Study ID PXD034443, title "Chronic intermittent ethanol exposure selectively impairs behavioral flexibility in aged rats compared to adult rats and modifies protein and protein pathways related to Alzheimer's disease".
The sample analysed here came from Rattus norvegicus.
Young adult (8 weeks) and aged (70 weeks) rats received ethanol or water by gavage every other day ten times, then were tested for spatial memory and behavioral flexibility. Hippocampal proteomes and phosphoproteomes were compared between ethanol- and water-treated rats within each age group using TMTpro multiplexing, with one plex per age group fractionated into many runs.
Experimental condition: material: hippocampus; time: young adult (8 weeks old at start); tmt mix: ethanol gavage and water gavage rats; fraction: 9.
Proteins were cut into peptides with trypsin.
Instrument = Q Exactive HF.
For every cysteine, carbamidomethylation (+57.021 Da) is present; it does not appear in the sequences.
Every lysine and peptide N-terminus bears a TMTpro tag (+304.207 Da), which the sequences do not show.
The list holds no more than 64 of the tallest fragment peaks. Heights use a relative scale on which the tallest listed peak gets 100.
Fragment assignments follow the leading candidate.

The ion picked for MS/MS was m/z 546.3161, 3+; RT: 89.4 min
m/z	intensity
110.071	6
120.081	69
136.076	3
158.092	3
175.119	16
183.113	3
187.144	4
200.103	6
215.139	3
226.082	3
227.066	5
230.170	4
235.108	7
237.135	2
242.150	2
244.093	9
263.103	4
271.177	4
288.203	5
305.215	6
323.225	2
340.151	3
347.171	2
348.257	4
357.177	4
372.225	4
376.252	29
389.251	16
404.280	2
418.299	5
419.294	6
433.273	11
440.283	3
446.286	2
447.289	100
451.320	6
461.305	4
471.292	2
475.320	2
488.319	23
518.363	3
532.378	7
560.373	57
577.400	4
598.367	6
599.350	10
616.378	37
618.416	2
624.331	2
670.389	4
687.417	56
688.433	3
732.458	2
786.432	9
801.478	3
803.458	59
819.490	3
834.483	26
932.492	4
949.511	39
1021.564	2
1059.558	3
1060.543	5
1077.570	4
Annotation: 175.119 y1 | 288.203 y2 | 389.251 y3 | 488.319 y4 | 616.378 y5 | 687.417 y6 | 834.483 y7 | 949.511 y8 | 1077.570 y9 | 376.252 b1 | 447.289 b2 | 560.373 b3 | 688.433 b4 | 803.458 b5 | 1021.564 b7 | 158.092 y1-NH3 | 271.177 y2-NH3 | 372.225 y3-NH3 | 471.292 y4-NH3 | 598.367 y5-H2O | 599.350 y5-NH3 | 670.389 y6-NH3 | 932.492 y8-NH3 | 1059.558 y9-H2O | 1060.543 y9-NH3 | 786.432 b5-NH3 | 348.257 a1 | 419.294 a2 | 532.378 a3 | 187.144 internal TL-CO | 200.103 internal AQ | 215.139 internal TL | 235.108 internal DF-CO | 242.150 internal LQ | 244.093 internal QD | 263.103 internal DF | 347.171 internal FAQ | 357.177 internal LQD | 120.081 Imm-F | 305.215 intact tag
Peptide candidates:
1) AALQDFAQVTLR (confidence 99%)
Molecular formula: C67[13C]7H122N18[15N]2O21
Monoisotopic mass: 1635.9269 Da
Explained intensity: 88%
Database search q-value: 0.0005
From protein: Cytoplasmic FMR1-interacting protein (Cyfip2, A0A0G2JT63)
Observed mass: 1635.926 Da
Peptide ends: one end was not made by the enzyme
Residues the ladder does not order: none